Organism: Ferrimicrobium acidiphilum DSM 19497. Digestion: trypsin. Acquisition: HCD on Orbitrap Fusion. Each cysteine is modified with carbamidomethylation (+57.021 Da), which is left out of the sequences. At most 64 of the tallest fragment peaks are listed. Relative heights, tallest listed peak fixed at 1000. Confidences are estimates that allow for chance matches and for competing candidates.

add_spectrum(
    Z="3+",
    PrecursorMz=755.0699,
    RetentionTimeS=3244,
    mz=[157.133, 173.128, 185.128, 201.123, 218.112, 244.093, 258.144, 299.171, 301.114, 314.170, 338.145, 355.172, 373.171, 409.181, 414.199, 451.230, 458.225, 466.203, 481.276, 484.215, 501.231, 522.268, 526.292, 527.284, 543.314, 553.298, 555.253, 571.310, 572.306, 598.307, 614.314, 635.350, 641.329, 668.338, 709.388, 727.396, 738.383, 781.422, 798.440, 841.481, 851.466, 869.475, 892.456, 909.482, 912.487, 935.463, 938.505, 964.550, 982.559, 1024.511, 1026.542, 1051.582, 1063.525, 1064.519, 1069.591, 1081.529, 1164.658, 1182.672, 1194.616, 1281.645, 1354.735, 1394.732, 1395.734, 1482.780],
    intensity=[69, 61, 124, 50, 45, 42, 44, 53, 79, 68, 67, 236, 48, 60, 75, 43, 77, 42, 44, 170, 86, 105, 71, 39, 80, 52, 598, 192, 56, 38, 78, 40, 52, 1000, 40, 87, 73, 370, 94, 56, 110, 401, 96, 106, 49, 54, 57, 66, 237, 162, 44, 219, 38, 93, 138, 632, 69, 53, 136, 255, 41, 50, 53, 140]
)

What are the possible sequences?
LAESGIGQLLSLGDQILAEHAQ - very strong, 99%

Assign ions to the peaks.
157.133 -> a2, 173.128 -> int. LS-CO, 185.128 -> b2, 201.123 -> int. LS, 218.112 -> y2, 244.093 -> int. DQ, 258.144 -> int. SGI, 299.171 -> int. IGQ, 301.114 -> int. GDQ, 314.170 -> b3, 338.145 -> y3-NH3, 355.172 -> y3, 373.171 -> int. SLGD, 409.181 -> int. AEHA, 414.199 -> int. LGDQ, 451.230 -> int. LAEH, 458.225 -> b5, 466.203 -> y4-H2O, 484.215 -> y4, 543.314 -> a6, 553.298 -> b6-H2O, 555.253 -> y5, 571.310 -> b6, 641.329 -> y12++, 668.338 -> y6, 738.383 -> b8-H2O, 781.422 -> y7, 841.481 -> a9, 851.466 -> b9-H2O, 869.475 -> b9, 892.456 -> y8-NH3, 909.482 -> y8, 964.550 -> b10-H2O, 982.559 -> b10, 1024.511 -> y9, 1051.582 -> b11-H2O, 1063.525 -> y10-H2O, 1069.591 -> b11, 1081.529 -> y10, 1164.658 -> b12-H2O, 1182.672 -> b12, 1194.616 -> y11, 1281.645 -> y12, 1354.735 -> b14, 1394.732 -> y13, 1395.734 -> y13 13C, 1482.780 -> b15

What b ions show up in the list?
b2, b3, b5, b6, b9, b10, b11, b12, b14 and b15.

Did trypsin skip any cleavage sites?
The peptide contains none.

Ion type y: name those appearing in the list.
y2, y3, y4, y5, y6, y7, y8, y9, y10, y11, y12 and y13.